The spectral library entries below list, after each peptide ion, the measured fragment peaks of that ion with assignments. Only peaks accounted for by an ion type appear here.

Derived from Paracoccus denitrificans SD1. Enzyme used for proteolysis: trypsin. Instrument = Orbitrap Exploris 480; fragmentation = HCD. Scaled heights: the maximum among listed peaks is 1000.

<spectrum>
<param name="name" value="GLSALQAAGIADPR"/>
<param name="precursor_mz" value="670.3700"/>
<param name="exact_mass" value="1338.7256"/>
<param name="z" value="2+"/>
<mz>272.172 770.415 898.473 311.171 699.377 628.341 329.182 258.145 240.134 143.118 175.119 1011.559 171.113 157.134 414.272 242.149 442.265 881.445 101.071 255.144 313.186 185.129 301.186 159.077 400.218 1169.616 201.123 458.238 571.320 641.360 570.321 131.081</mz>
<intensity>1000 183 164 148 126 117 91 85 84 84 69 69 67 47 45 42 38 31 27 24 24 24 23 23 20 19 17 16 13 13 13 12</intensity>
<label>"y2" "y8" "y9" "b4-H2O" "y7" "y6" "b4" "b3" "b3-H2O" "a2" "y1" "y10" "b2" "internal-AL-CO" "a5" "internal-LQ" "b5" "y9-NH3" "imm Q" "y2-NH3" "internal-ALQ" "internal-AL" "a4" "internal-SA" "internal-SALQ" "y12" "internal-LS" "y4" "y5" "b7" "b6" "internal-SA-CO"</label>
</spectrum>
Confidence: 0.99

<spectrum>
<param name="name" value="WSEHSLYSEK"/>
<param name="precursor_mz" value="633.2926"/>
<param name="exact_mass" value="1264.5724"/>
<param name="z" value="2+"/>
<mz>159.092 624.780 147.113 129.102 726.366 540.256 863.425 1079.499 363.187 130.086 432.216 110.072 526.251 992.468 102.055 258.145 487.730 624.286 276.155 385.151 639.333 496.737 256.107 267.109 274.118 740.335 903.390 627.252 136.075 354.140 246.123 531.250 217.082 336.129 189.086 338.181 249.098 722.318 423.209 708.351</mz>
<intensity>1000 846 562 432 409 392 366 350 310 306 275 206 190 186 163 149 148 131 125 119 109 94 92 91 88 84 81 80 78 69 68 59 35 32 31 31 29 29 28 27</intensity>
<label>"imm W" "parent-NH3²⁺" "y1" "y1-H2O" "y6" "y9²⁺" "y7" "y9" "y3" "y1-NH3" "y7²⁺" "imm H" "y4" "y8" "imm E" "y2-H2O" "y8-H2O²⁺" "parent-H2O²⁺" "y2" "b3-H2O" "y5" "y8²⁺" "b2-H2O" "internal-EH" "b2" "b6" "b7" "b5" "imm Y" "internal-SEH" "a2" "y9-H2O²⁺" "internal-SE" "internal-SEH-H2O" "internal-SE-CO" "internal-HSL" "internal-EH-H2O" "b6-H2O" "y7-H2O²⁺" "y6-H2O"</label>
</spectrum>
Confidence: 0.99

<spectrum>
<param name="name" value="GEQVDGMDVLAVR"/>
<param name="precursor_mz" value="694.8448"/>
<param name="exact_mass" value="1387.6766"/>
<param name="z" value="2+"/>
<mz>975.493 315.130 860.465 101.071 1074.560 187.071 159.076 175.119 672.404 557.376 592.809 458.309 345.224 200.139 803.447 274.187 414.197 1185.599 386.202 143.118 297.120 258.109 228.135 287.135 343.160 1202.625 419.122 957.481 102.056 685.839 171.113 240.097 104.053</mz>
<intensity>1000 556 531 525 452 338 263 234 230 193 186 156 149 104 91 85 72 63 58 55 53 51 49 47 47 42 30 29 29 26 26 25 25</intensity>
<label>"y9" "b3" "y8" "imm Q" "y10" "b2" "a2" "y1" "y6" "y5" "y11-H2O²⁺" "y4" "y3" "internal-QV-CO" "y7" "y2" "b4" "y11-NH3" "a4" "internal-AV-CO" "b3-H2O" "internal-EQ" "internal-QV" "a3" "internal-QVD" "y11" "internal-DGMD" "y9-H2O" "imm E" "parent-H2O²⁺" "internal-AV" "internal-EQ-H2O" "imm M"</label>
</spectrum>
Confidence: 0.99

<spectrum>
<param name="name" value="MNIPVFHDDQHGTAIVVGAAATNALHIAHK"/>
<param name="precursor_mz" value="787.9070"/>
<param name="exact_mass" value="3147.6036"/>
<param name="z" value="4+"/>
<mz>246.090 1274.696 930.821 1004.563 1075.601 888.430 359.174 838.895 1146.635 903.517 1373.769 605.351 698.615 966.474 718.437 782.353 698.867 355.208 229.064 1037.512 698.365 1217.670 468.292 1001.996 284.171 687.388 637.854 1472.830 937.965 1069.481 736.919 218.096 865.451 773.354 711.308 502.785 816.426 1256.685 228.134</mz>
<intensity>1000 213 190 186 156 145 139 126 126 122 122 110 98 92 92 89 88 88 75 67 67 65 65 65 64 57 53 52 48 45 42 41 40 40 39 38 35 33 29</intensity>
<label>"b2" "y13" "y27³⁺" "y9" "y10" "b16²⁺" "b3" "b15²⁺" "y11" "y8" "y14" "y5" "y27⁴⁺ M+1" "b18²⁺" "y6" "b14²⁺" "y27⁴⁺ M+2" "y3" "b2-NH3" "b20²⁺" "y27⁴⁺" "y12" "y4" "b19²⁺" "y2" "y14²⁺" "y13²⁺" "y15" "b17²⁺" "b9" "y15²⁺" "a2" "y25³⁺" "b14-H2O²⁺" "internal-PVFHDD" "y9²⁺" "y24³⁺" "y13-H2O" "internal-NI"</label>
</spectrum>
Confidence: 0.99

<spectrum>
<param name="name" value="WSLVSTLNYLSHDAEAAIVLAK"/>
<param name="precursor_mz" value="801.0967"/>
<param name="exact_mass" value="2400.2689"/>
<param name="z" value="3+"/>
<mz>958.510 1008.542 369.191 256.108 1008.049 1065.086 274.118 1224.661 331.233 218.150 1108.610 864.475 807.930 430.301 1064.591 1108.107 1000.561 1337.749 387.202 915.494 246.124 1137.628 185.165 914.993 949.502 750.906 685.458 213.160 612.833 1501.817 885.537 1614.834 1500.802 794.399 201.123 416.212 814.498</mz>
<intensity>1000 787 775 592 544 544 501 458 398 394 384 315 287 285 282 248 242 240 237 234 207 189 174 165 151 144 141 82 78 71 67 67 64 63 60 54 52</intensity>
<label>"y18²⁺" "y19²⁺ M+1" "b3-H2O" "b2-H2O" "y19²⁺" "y20²⁺ M+1" "b2" "y12" "y3" "y2" "y21²⁺ M+1" "y16²⁺" "y15²⁺" "y4" "y20²⁺" "y21²⁺" "y10" "y13" "b3" "y17²⁺ M+1" "a2" "y11" "internal-LV-CO" "y17²⁺" "y18-H2O²⁺" "y14²⁺" "y7" "internal-LV" "y12²⁺" "y14 M+1" "y9" "y15" "y14" "b14²⁺" "y2-NH3" "internal-STLN" "y8"</label>
</spectrum>
Confidence: 0.99

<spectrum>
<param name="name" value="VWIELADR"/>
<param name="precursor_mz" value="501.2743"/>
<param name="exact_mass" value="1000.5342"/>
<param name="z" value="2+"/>
<mz>716.393 72.081 86.097 286.155 603.309 258.160 175.119 474.267 159.091 272.175 902.473 157.133 185.129 361.182 187.071 243.134 585.298 443.226 215.138 344.155 457.239 273.119 84.045 290.146 300.170 102.055 586.287 356.220 88.040</mz>
<intensity>1000 625 575 493 433 395 302 226 139 124 124 119 88 87 78 66 53 51 41 30 27 26 23 23 23 22 22 22 20</intensity>
<label>"y6" "imm V" "imm L/I" "b2" "y5" "a2" "y1" "y4" "imm W" "internal-WI-CO" "y7" "internal-LA-CO" "internal-LA" "y3" "internal-AD" "internal-IE" "y5-H2O" "y7-NH3²⁺" "internal-IE-CO" "y3-NH3" "y4-NH3" "y2-NH3" "imm E-H2O" "y2" "internal-WI" "imm E" "y5-NH3" "internal-IEL" "imm D"</label>
</spectrum>
Confidence: 0.99